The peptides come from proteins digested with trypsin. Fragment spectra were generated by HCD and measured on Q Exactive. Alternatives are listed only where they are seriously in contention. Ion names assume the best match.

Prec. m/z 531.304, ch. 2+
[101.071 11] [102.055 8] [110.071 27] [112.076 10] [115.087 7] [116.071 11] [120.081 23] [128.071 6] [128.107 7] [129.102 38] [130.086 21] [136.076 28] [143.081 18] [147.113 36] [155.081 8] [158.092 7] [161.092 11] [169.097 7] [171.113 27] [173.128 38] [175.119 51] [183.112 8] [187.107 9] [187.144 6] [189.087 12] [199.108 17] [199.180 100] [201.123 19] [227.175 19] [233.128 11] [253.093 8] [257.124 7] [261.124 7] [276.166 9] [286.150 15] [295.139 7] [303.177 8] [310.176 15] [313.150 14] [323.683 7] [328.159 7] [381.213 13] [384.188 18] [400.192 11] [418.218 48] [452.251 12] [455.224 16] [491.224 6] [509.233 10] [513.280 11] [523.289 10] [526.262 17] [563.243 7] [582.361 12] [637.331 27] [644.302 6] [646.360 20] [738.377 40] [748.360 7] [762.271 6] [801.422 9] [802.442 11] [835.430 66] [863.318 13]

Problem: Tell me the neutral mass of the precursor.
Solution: 1060.593 Da = 2 × (m/z − 1.00728).

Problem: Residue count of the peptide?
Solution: It contains 10 residues.

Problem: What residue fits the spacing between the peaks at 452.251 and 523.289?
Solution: The spacing of 71.038 matches alanine (A), whose residue mass is 71.037.

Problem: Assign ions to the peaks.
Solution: y(1) = 147.113 | y(2) = 310.176 | y(3) = 381.213 | y(4) = 452.251 | y(5) = 523.289 | y(6) = 637.331 | y(7) = 738.377 | y(8) = 835.430 | y(8)(2+) = 418.218 | b(2) = 227.175 | y(1)-18 = 129.102 | y(1)-17 = 130.086 | a(2) = 199.180 | NAA internal = 257.124 | PTN-18 internal = 295.139 | PTN internal = 313.150 | NAAA internal = 328.159 | PTNA internal = 384.188 | PTNAA internal = 455.224 | PTNAAA internal = 526.262 | imm(Y) = 136.076

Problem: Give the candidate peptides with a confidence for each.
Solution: IIPTNAAAYK (confident)

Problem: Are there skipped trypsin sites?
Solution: No missed cleavages.

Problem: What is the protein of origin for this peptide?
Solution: LD46502p (qkr58E-3, Q95TJ8), residues 281 to 290.